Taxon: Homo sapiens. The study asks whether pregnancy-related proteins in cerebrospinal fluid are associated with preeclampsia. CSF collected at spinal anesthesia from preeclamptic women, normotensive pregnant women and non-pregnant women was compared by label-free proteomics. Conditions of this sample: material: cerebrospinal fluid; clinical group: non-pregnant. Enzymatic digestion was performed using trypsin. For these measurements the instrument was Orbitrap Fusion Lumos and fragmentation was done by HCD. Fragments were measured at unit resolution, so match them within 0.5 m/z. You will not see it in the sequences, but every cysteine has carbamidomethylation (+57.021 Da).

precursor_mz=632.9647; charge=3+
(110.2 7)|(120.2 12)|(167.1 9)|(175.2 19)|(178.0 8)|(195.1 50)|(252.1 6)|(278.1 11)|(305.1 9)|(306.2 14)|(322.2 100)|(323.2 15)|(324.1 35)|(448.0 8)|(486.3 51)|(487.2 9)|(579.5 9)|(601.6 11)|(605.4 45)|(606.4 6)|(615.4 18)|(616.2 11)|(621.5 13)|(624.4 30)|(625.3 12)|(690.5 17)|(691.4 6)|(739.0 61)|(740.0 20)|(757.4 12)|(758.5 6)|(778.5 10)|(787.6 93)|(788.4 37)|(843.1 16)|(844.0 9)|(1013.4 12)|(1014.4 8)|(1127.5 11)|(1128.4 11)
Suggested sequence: GHQ(+0.98)PPPEMAGHSLASSHR [leaning]; else GHQPPPEMAGHSLASSHR with an M+1 precursor [doubtful]
Deamidation and a 13C precursor both add about 1 Da.
Source protein: Calsyntenin-3 (CLSTN3, Q9BQT9); Position in protein: 823-840; Taxon: Homo sapiens; Precursor neutral mass: 1895.872 Da
Peak identities (best match):
  175.2 y1
  486.3 y4
  757.4 y7
  448.0 y8++
  690.5 y13++
  739.0 y14++
  787.6 y15++
  195.1 b2
  324.1 b3
  615.4 b6
  778.5 y15-H2O++
  843.1 y16-H2O++
  178.0 b2-NH3
  306.2 b3-H2O
  605.4 b12-H2O++
  167.1 a2
  110.2 immonium H
  487.2 y4 M+1
  758.5 y7 M+1